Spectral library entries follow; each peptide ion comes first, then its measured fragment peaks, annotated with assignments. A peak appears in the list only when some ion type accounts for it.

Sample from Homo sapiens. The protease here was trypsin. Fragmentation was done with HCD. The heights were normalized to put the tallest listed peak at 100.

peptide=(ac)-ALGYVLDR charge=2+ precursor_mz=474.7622
[114.056,1] (b1)
[136.076,16] (imm(Y))
[143.119,2] (int LG-CO)
[158.093,2] (y1-NH3)
[171.113,5] (int LG)
[175.120,25] (y1)
[185.166,1] (int VL-CO)
[193.098,5] (int GY-CO)
[199.145,1] (a2)
[213.161,1] (int VL)
[221.093,3] (int GY)
[227.140,27] (b2)
[229.119,1] (int LD)
[235.145,4] (int YV-CO)
[263.140,3] (int YV)
[273.121,4] (y2-NH3)
[284.161,28] (b3)
[290.147,7] (y2)
[320.162,5] (int GYV)
[333.187,1] (y5 2+)
[334.178,3] (int LGY)
[386.205,6] (y3-NH3)
[403.231,28] (y3)
[419.231,2] (a4)
[447.224,3] (b4)
[465.758,3] (prec-H2O 2+)
[485.275,2] (y4-NH3)
[502.300,47] (y4)
[665.364,36] (y5)
[705.360,2] (y6-NH3)
[722.385,100] (y6)
[835.470,6] (y7)
Confidence: confident, 99%

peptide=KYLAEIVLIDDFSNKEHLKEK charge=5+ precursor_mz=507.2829
[120.081,16] (imm(F))
[129.103,28] (y1-H2O)
[130.087,4] (y1-NH3)
[136.076,4] (imm(Y))
[147.113,6] (y1)
[185.165,28] (int IV-CO)
[199.181,43] (int LI-CO)
[201.124,8] (int ID-CO)
[213.160,15] (int IV)
[227.176,10] (int LI)
[229.119,7] (int ID)
[258.146,8] (y2-H2O)
[276.155,8] (y2)
[277.154,4] (int YL)
[314.171,5] (int LAE)
[344.148,5] (int IDD)
[387.241,5] (b3-H2O)
[404.253,8] (y3)
[405.252,8] (b3)
[476.286,12] (b4)
[497.248,9] (y12 3+)
[517.339,5] (y4)
[534.945,18] (y13 3+)
[556.809,11] (y9 2+)
[572.638,13] (y14 3+)
[577.338,6] (a5)
[587.323,5] (b5-H2O)
[605.331,54] (b5)
[630.343,24] (y10 2+)
[654.395,8] (y5)
[687.856,25] (y11 2+)
[690.424,9] (a6)
[700.407,5] (b6-H2O)
[718.415,60] (b6)
[736.365,13] (y12-H2O 2+)
[736.862,17] (y12-NH3 2+)
[745.369,100] (y12 2+)
[783.439,5] (y6)
[792.907,5] (y13-H2O 2+)
[793.403,6] (y13-NH3 2+)
[801.912,44] (y13 2+)
[817.483,14] (b7)
[858.457,8] (y14 2+)
[858.955,12] (y14 2+ iso1)
Confidence: confident, 99%

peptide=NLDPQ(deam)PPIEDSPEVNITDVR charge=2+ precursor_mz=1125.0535
[175.119,8] (y1)
[183.149,5] (int PI-CO)
[195.113,2] (int PP)
[199.108,4] (int PQ(deam)-CO)
[200.139,12] (a2)
[211.108,7] (b2-NH3)
[211.145,3] (int PI)
[213.088,3] (int DP)
[227.103,11] (int PQ(deam))
[228.134,29] (b2)
[274.188,50] (y2)
[308.197,9] (int PPI)
[324.155,5] (int PQ(deam)P)
[325.153,3] (b3-H2O)
[326.135,3] (b3-NH3)
[340.187,3] (int PIE)
[342.130,8] (int DPQ(deam))
[343.161,13] (b3)
[389.215,4] (y3)
[437.239,10] (int Q(deam)PPI)
[440.214,7] (b4)
[455.216,4] (int LDPQ(deam))
[490.262,6] (y4)
[551.248,2] (b5-H2O)
[552.266,14] (int PPIED)
[569.258,2] (b5)
[603.344,3] (y5)
[639.298,6] (int PPIEDS)
[717.390,9] (y6)
[792.398,6] (y14 2+)
[816.454,7] (y7)
[840.925,100] (y15 2+)
[1042.553,21] (y9)
[1129.584,25] (y10)
[1244.613,15] (y11)
[1373.654,15] (y12)
[1583.792,15] (y14)
[1663.830,5] (y15-NH3)
[1680.843,30] (y15)
[1791.867,2] (y16-H2O)
[1906.945,9] (y17)
Confidence: confident, 99%

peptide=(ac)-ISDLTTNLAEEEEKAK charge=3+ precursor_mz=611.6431
[128.107,100] (a1)
[129.102,27] (y1-H2O)
[130.086,9] (y1-NH3)
[147.113,11] (y1)
[173.092,5] (int AE-CO)
[200.140,9] (y2-H2O)
[201.087,8] (int AE)
[201.123,18] (y2-NH3)
[215.139,16] (a2)
[216.098,11] (int TN)
[218.149,15] (y2)
[225.123,13] (b2-H2O)
[228.134,7] (int NL)
[229.119,6] (int DL)
[231.098,5] (int EE-CO)
[240.134,12] (int EK-H2O)
[241.082,9] (int EE-H2O)
[243.133,13] (b2)
[258.145,6] (int EK)
[259.093,12] (int EE)
[316.150,9] (int SDL)
[330.166,6] (a3)
[340.150,20] (b3-H2O)
[346.244,17] (y3)
[358.160,54] (b3)
[388.135,7] (int EEE)
[443.249,10] (a4)
[457.279,5] (y4-H2O)
[471.245,23] (b4)
[475.286,15] (y4)
[554.282,18] (b5-H2O)
[572.292,16] (b5)
[604.329,18] (y5)
[655.331,16] (b6-H2O)
[733.374,25] (y6)
[769.374,6] (b7-H2O)
[844.404,10] (y7-H2O)
[862.414,46] (y7)
[933.451,57] (y8)
[1046.539,15] (y9)
[1160.580,14] (y10)
[1261.627,11] (y11)
[1362.671,7] (y12)
Confidence: confident, 99%

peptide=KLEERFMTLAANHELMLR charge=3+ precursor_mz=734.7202
[110.072,25] (imm(H))
[175.119,32] (y1)
[243.134,10] (int LE)
[288.204,5] (y2)
[399.719,39] (y6 2+)
[419.243,13] (y3)
[456.740,12] (y7 2+)
[492.259,11] (y8 2+)
[518.269,9] (b8 2+)
[527.774,17] (y9 2+)
[532.329,41] (y4)
[574.812,14] (b9 2+)
[575.313,16] (y10-H2O 2+)
[575.806,6] (y10-NH3 2+)
[610.329,19] (b10 2+)
[610.828,20] (b10 2+ iso1)
[645.847,13] (b11 2+)
[661.371,62] (y5)
[702.869,10] (b12 2+)
[728.718,10] (prec-H2O 3+)
[729.048,100] (prec-NH3 3+)
[771.396,14] (b13 2+)
[798.432,42] (y6)
[835.920,20] (b14 2+)
[892.461,10] (b15 2+)
[907.458,8] (y15-H2O 2+)
[912.472,39] (y7)
[980.992,15] (y16 2+)
[981.490,24] (y16 2+ iso1)
[983.512,30] (y8)
[1035.536,9] (b8)
[1037.541,30] (y17 2+)
[1054.541,28] (y9)
[1149.613,10] (y10-H2O)
[1219.657,18] (b10)
[1290.701,8] (b11)
[1404.727,20] (b12)
Confidence: confident, 99%

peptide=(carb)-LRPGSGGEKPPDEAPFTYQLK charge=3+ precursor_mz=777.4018
[101.071,2] (imm(Q))
[129.102,22] (a1)
[130.086,3] (y1-NH3)
[136.076,6] (imm(Y))
[147.113,10] (y1)
[260.197,11] (y2)
[310.140,4] (int PPD)
[313.198,16] (b2)
[371.229,3] (y3-NH3)
[388.255,3] (y3)
[439.180,2] (int PPDE)
[448.747,3] (y7 2+)
[502.768,2] (b10-H2O 2+)
[510.218,3] (int PPDEA)
[511.772,25] (b10 2+)
[551.318,2] (y4)
[560.300,2] (b11 2+)
[617.812,11] (b12 2+)
[637.299,2] (int PFTYQ)
[652.367,2] (y5)
[654.825,4] (y11 2+)
[668.346,3] (b7)
[673.332,4] (b13-H2O 2+)
[682.334,6] (b13 2+)
[694.843,2] (y12-NH3 2+)
[703.354,100] (y12 2+)
[717.852,19] (b14 2+)
[767.404,3] (y13 2+)
[769.396,2] (a8)
[771.396,4] (prec-H2O 3+)
[771.725,14] (prec-NH3 3+)
[797.390,22] (b8)
[839.915,3] (b16 2+)
[840.416,5] (b16 2+ iso1)
[881.435,5] (b17-H2O 2+)
[890.439,7] (b17 2+)
[896.489,20] (y7)
[908.460,4] (b9-NH3)
[925.486,56] (b9)
[962.965,2] (b18-H2O 2+)
[967.526,7] (y8)
[971.967,5] (b18 2+)
[1009.496,7] (y19 2+)
[1035.998,10] (b19 2+)
[1092.540,3] (b20 2+)
[1093.040,5] (b20 2+ iso1)
[1096.566,7] (y9)
[1211.599,3] (y10)
[1308.647,15] (y11)
[1405.700,8] (y12)
Confidence: confident, 99%